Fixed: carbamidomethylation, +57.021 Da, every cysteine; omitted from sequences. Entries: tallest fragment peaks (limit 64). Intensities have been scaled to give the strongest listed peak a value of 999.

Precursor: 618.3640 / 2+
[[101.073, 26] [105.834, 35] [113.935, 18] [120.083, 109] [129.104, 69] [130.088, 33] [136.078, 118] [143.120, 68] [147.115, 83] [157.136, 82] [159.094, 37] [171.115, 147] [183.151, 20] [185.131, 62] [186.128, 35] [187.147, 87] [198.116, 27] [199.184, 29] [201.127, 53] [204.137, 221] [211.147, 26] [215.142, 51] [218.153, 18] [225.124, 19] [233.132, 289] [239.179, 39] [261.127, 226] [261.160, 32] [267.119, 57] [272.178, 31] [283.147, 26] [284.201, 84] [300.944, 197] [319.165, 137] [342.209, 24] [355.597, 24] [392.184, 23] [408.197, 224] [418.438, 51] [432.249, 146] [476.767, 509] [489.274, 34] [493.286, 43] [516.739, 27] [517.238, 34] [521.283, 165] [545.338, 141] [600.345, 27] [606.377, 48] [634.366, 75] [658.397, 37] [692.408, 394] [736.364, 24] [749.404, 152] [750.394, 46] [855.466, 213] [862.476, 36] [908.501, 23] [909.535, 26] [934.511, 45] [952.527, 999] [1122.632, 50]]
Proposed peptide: LGIPYFLLDGK 0.99
Share of listed intensity explained: 75%
Observed mass: 1234.713 Da
Residues whose order the peaks leave open: none
Interpreted peaks: y8 = 952.53, y8++ = 476.77, y6 = 692.41, internal PY-CO = 233.13, internal PY = 261.13, internal PYF = 408.20, y2 = 204.14, y7 = 855.47, internal IPYF = 521.28, b2 = 171.12, y4 = 432.25, y5 = 545.34, y3 = 319.17, imm(Y) = 136.08, imm(F) = 120.08, b3 = 284.20, y1 = 147.12, internal PYFLL = 634.37, y1-H2O = 129.10, a2 = 143.12, y10 = 1122.63, y8-H2O = 934.51, y2-H2O = 186.13, internal FLLD = 489.27, y1-NH3 = 130.09, internal IP = 211.15, internal LLD = 342.21, internal IP-CO = 183.15

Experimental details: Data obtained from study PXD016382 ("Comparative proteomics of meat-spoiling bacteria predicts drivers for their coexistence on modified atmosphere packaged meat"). Proteolysis: trypsin. Fragmentation was carried out by HCD, with Q Exactive HF-X as the instrument.